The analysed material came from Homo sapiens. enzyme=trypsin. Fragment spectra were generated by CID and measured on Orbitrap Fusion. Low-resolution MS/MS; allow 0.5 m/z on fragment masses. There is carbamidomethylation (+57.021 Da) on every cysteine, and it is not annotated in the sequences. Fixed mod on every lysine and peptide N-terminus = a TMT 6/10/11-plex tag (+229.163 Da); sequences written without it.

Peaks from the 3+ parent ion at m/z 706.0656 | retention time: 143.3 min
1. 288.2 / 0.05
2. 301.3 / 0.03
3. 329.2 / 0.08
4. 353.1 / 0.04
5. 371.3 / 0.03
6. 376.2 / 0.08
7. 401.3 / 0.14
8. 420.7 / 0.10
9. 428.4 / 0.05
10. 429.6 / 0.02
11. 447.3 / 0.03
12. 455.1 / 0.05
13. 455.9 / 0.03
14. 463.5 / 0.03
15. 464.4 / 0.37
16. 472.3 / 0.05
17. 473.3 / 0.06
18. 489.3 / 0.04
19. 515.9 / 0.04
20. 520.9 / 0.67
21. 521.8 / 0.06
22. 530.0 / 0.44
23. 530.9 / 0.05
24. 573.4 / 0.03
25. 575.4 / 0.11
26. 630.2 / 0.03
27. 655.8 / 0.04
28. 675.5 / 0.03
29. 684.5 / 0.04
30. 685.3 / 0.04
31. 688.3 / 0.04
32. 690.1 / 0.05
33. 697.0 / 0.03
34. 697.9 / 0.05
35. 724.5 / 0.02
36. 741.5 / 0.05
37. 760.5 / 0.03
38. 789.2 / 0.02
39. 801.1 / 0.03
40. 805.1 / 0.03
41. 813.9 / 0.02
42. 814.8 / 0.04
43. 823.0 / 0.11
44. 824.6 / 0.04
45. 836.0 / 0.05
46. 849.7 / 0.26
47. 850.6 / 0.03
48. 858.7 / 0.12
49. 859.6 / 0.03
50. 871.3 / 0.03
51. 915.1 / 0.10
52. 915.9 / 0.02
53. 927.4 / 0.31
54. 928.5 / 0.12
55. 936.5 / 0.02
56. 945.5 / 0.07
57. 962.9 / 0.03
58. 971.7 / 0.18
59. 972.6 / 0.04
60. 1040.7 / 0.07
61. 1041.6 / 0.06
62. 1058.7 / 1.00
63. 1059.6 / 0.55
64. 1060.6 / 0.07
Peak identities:
401.3,y3
573.4,y5
836.0,y15^2
575.4,b3
945.5,b7
823.0,b13^2
858.7,b14^2
915.1,b15^2
971.7,b16^2
684.5,y6-NH3
741.5,b5-H2O
927.4,b7-H2O
849.7,b14-H2O^2
520.9,b8-H2O^2 or y9-H2O^2
530.0,y9^2 or b8^2
1058.7,y9 or b8
928.5,b7-H2O iso1
Peptide call: SEEPSVSIPFLQTALLR (99%)
Error: -1.4 ppm
Matched intensity: 58%
Bonds covered: 8 of 16
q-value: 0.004
Source protein: Centrosomal protein of 170 kDa (CEP170, Q5SW79)
Precursor neutral mass: 2115.175 Da